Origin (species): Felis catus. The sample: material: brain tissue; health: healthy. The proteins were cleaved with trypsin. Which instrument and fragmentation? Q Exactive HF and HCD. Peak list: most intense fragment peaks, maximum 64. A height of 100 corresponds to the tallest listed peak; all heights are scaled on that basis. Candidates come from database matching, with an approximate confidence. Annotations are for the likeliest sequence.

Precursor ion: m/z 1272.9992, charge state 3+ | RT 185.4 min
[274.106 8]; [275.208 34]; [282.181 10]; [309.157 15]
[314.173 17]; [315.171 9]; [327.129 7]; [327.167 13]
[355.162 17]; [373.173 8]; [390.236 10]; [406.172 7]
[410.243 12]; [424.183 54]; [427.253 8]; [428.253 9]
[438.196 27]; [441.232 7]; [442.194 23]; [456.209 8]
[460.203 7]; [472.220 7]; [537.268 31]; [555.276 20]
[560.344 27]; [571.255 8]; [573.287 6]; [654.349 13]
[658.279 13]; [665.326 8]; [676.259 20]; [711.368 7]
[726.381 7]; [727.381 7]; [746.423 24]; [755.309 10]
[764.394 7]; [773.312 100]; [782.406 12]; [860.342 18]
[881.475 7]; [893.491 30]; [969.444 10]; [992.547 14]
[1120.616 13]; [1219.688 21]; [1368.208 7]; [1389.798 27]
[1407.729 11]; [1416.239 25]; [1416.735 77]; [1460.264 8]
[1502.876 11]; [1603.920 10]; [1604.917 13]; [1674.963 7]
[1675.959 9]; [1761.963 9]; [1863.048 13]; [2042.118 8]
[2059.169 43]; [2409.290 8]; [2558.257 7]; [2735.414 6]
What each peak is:
m/z 274.11: b3
m/z 275.21: y2
m/z 309.16: int PPGG
m/z 327.13: int PGGD
m/z 355.16: b4-H2O
m/z 373.17: b4
m/z 390.24: y3
m/z 424.18: int PPGGD
m/z 442.19: b5-H2O
m/z 460.20: b5
m/z 472.22: int WGLD
m/z 555.28: b6-H2O
m/z 560.34: y5
m/z 571.26: int PPGGDF
m/z 573.29: b6
m/z 654.35: b7-H2O
m/z 711.37: b8-H2O
m/z 746.42: y6
m/z 782.41: b9-H2O
m/z 881.48: b10-H2O
m/z 893.49: y7
m/z 992.55: y8
m/z 1120.62: y9
m/z 1219.69: y10
m/z 1389.80: y12
m/z 1407.73: y27-NH3²⁺
m/z 1416.24: y27²⁺
m/z 1416.74: y27²⁺ iso1
m/z 1502.88: y13
m/z 1603.92: y14
m/z 1604.92: y14 iso1
m/z 1674.96: y15
m/z 1675.96: y15 iso1
m/z 1863.05: y17
m/z 2042.12: y19-NH3
m/z 2059.17: y19
Top hit: EGSVSIVGAVSPPGGDFSDPVTSATLGIVQVFWGLDKK
Chance of being right: 0.99
Elemental formula: C173H270N42O55
Calculated mass: 3815.9622 Da
Error: +3.6 ppm
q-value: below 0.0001
Neutral mass: 3815.976 Da